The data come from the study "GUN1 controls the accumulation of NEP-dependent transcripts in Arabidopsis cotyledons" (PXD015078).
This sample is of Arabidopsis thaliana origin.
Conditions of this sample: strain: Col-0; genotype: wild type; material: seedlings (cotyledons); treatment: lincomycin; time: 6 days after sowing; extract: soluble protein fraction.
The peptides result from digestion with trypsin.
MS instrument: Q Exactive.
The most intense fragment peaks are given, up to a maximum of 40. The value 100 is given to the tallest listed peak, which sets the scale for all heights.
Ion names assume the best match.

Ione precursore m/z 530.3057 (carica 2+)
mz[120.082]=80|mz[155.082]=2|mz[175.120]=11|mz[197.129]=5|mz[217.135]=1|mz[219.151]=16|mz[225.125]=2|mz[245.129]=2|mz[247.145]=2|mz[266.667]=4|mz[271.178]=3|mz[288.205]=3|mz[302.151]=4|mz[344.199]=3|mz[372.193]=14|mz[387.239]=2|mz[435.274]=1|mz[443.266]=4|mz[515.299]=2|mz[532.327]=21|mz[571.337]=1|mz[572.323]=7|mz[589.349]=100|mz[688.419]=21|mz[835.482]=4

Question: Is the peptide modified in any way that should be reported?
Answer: Yes, it bears cyclisation to pyroglutamate on the N-terminus.

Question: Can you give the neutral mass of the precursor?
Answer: Take the m/z, subtract 1.00728, multiply what remains by 2, and you get 1058.597 Da.

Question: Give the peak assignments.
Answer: 120.08 is immonium F, 155.08 is internal GP, 175.12 is y1, 197.13 is a2, 217.14 is internal PF-CO, 219.15 is internal FV-CO, 225.13 is b2, 245.13 is internal PF, 247.15 is internal FV, 266.67 is y4(2+), 271.18 is y2-NH3, 288.21 is y2, 302.15 is internal GPF, 344.20 is a3, 372.19 is b3, 435.27 is y3, 515.30 is y4-NH3, 532.33 is y4, 572.32 is y5-NH3, 589.35 is y5, 688.42 is y6, 835.48 is y7

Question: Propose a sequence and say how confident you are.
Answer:
#1 [Gln->pyro-Glu]-QIFVGPFLR (prob. 0.99)

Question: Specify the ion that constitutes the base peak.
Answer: The peak at m/z 589.349 is y5: the last 5 residues (GPFLR), charge 1+.

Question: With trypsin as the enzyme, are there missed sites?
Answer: The peptide contains none.

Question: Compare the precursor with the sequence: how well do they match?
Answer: The expected m/z is 530.3029, making the error +5.2 ppm.

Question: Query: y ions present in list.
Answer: y1, y2, y3, y4, y5, y6 and y7.